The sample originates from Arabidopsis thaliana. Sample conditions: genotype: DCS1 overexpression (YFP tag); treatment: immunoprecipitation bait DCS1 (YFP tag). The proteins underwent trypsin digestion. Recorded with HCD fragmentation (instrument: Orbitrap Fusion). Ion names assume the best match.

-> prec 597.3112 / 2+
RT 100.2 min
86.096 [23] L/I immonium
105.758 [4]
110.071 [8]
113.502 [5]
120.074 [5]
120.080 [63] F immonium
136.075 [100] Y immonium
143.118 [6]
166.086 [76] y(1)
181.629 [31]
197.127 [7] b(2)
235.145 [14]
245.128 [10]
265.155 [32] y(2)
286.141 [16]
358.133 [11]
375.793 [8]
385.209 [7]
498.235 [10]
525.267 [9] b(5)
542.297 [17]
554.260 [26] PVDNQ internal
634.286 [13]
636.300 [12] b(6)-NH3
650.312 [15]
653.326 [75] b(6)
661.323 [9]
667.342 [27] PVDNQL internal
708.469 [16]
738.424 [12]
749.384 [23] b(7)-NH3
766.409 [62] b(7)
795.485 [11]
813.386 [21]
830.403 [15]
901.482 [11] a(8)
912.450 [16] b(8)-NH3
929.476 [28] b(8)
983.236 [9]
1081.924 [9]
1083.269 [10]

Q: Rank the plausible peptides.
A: VPVDNQLYVF
P(correct): 99%
Also possible: nothing close